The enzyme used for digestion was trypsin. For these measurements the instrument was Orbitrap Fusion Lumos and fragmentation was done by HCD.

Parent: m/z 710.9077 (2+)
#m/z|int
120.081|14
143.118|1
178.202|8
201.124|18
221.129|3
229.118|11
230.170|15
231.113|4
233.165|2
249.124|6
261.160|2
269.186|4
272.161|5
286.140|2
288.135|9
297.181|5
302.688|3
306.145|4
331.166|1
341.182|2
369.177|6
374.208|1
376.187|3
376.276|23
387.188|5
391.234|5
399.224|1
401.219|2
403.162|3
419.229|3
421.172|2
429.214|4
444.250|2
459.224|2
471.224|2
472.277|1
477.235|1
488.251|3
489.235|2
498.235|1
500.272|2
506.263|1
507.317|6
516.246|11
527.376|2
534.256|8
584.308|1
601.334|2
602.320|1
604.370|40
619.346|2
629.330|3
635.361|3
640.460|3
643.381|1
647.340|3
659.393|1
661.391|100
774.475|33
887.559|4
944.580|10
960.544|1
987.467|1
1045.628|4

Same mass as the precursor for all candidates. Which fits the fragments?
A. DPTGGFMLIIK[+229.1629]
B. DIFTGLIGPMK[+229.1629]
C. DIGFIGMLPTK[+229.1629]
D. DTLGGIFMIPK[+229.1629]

DIFTGLIGPMK[+229.1629], listed as B.

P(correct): 99%
Annotated peaks:
| m/z | ion |
|---|---|
| 376.276 | y(1) |
| 507.317 | y(2) |
| 604.370 | y(3) |
| 661.391 | y(4) |
| 774.475 | y(5) |
| 887.559 | y(6) |
| 944.580 | y(7) |
| 1045.628 | y(8) |
| 229.118 | b(2) |
| 376.187 | b(3) |
| 477.235 | b(4) |
| 534.256 | b(5) |
| 647.340 | b(6) |
| 643.381 | y(4)-H2O |
| 459.224 | b(4)-H2O |
| 516.246 | b(5)-H2O |
| 629.330 | b(6)-H2O |
| 201.124 | a(2) |
| 506.263 | a(5) |
| 619.346 | a(6) |
| 221.129 | int(FT-CO) |
| 231.113 | int(FT-H2O) |
| 233.165 | int(IF-CO) |
| 249.124 | int(FT) |
| 261.160 | int(IF) |
| 272.161 | int(TGL) |
| 288.135 | int(FTG-H2O) |
| 306.145 | int(FTG) |
| 419.229 | int(IFTG) |
| 120.081 | imm(F) |
| 230.170 | whole tag |